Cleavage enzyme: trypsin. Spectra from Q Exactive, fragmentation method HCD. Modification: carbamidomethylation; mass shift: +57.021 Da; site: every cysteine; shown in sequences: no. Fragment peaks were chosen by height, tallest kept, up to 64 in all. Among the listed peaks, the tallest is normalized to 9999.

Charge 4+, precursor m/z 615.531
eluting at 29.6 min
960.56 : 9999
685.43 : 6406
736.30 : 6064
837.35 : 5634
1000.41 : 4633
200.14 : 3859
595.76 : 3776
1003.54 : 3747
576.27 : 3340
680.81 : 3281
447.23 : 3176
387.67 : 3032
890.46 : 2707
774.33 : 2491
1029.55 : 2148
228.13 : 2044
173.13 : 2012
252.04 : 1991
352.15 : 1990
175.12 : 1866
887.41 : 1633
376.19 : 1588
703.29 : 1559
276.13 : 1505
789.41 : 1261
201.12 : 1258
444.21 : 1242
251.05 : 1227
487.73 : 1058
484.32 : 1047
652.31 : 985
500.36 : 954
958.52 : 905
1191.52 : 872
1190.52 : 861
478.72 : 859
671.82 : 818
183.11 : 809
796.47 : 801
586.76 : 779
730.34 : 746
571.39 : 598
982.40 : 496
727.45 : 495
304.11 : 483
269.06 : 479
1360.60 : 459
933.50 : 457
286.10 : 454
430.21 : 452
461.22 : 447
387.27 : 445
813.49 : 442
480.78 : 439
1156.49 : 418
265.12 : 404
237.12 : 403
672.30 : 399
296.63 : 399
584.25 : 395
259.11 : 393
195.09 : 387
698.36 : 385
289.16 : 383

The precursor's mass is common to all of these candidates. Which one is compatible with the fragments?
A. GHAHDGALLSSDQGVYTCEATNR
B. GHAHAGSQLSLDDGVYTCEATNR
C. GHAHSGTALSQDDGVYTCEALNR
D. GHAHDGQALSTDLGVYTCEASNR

Option D. Ion types: b and y; matched: 3 for A, 4 for B, 3 for C and 22 for D.

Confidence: 0.99
Marked peaks:
736.30: y6
837.35: y7
1000.41: y8
595.76: b12(2+)
576.27: y5
680.81: b14(2+)
447.23: y4
387.67: b8(2+)
774.33: b8
173.13: int(LS-CO)
352.15: b7(2+)
175.12: y1
887.41: b9
376.19: y3
703.29: b7
201.12: int(LS)
444.21: b9(2+)
487.73: b10(2+)
652.31: b13(2+)
1191.52: b12 iso1
1190.52: b12
478.72: b10-H2O(2+)
671.82: b14-H2O(2+)
183.11: int(LS-H2O)
586.76: b12-H2O(2+)
730.34: b15(2+)
982.40: y8-H2O
304.11: int(STD)
286.10: int(STD-H2O)
430.21: y4-NH3
1156.49: y10
265.12: int(YT)
237.12: int(YT-CO)
672.30: b14-NH3(2+)
195.09: b2
289.16: y2